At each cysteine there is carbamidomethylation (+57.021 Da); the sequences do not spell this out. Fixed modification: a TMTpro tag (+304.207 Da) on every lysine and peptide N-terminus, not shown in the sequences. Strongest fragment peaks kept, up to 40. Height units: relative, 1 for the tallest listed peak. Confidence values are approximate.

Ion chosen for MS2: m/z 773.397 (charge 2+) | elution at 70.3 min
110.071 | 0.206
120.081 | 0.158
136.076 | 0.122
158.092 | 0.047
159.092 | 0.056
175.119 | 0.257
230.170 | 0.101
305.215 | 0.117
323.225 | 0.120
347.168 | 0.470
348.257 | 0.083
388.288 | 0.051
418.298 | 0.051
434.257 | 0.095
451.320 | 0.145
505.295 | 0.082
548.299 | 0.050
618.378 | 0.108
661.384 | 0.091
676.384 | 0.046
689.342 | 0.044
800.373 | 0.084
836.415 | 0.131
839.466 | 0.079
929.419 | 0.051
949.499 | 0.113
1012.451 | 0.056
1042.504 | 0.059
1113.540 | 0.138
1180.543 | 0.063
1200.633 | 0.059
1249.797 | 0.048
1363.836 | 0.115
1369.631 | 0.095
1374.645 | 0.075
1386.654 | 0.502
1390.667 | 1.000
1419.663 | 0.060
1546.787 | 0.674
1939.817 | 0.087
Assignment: EALYGVFDGDR
Assignment confidence: 99%
Mods: only the fixed ones
Molecular formula: C63[13C]7H105N15[15N]2O22
Matched intensity: 24%
Bond coverage: 5 of 10
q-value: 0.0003
What each peak is:
110.071 | 0.206 [unknown]
120.081 | 0.158 [imm. F]
136.076 | 0.122 [imm. Y]
158.092 | 0.047 [y1-NH3]
159.092 | 0.056 [unknown]
175.119 | 0.257 [y1]
230.170 | 0.101 [unknown]
305.215 | 0.117 [intact tag]
323.225 | 0.120 [unknown]
347.168 | 0.470 [y3]
348.257 | 0.083 [unknown]
388.288 | 0.051 [unknown]
418.298 | 0.051 [unknown]
434.257 | 0.095 [b1]
451.320 | 0.145 [unknown]
505.295 | 0.082 [b2]
548.299 | 0.050 [unknown]
618.378 | 0.108 [b3]
661.384 | 0.091 [unknown]
676.384 | 0.046 [unknown]
689.342 | 0.044 [unknown]
800.373 | 0.084 [unknown]
836.415 | 0.131 [unknown]
839.466 | 0.079 [unknown]
929.419 | 0.051 [unknown]
949.499 | 0.113 [unknown]
1012.451 | 0.056 [unknown]
1042.504 | 0.059 [unknown]
1113.540 | 0.138 [unknown]
1180.543 | 0.063 [unknown]
1200.633 | 0.059 [unknown]
1249.797 | 0.048 [unknown]
1363.836 | 0.115 [unknown]
1369.631 | 0.095 [unknown]
1374.645 | 0.075 [unknown]
1386.654 | 0.502 [unknown]
1390.667 | 1.000 [unknown]
1419.663 | 0.060 [unknown]
1546.787 | 0.674 [unknown]
1939.817 | 0.087 [unknown]

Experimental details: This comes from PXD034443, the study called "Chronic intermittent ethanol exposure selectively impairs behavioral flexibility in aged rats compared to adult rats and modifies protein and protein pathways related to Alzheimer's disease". Derived from Rattus norvegicus. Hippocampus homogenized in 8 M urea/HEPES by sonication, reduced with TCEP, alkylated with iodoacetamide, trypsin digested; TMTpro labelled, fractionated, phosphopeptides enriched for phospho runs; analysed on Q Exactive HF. Experimental condition: material: hippocampus; time: young adult (8 weeks old at start); tmt mix: ethanol gavage and water gavage rats; fraction: 21. Proteolysis: trypsin. Mass spectrometer used: Q Exactive HF.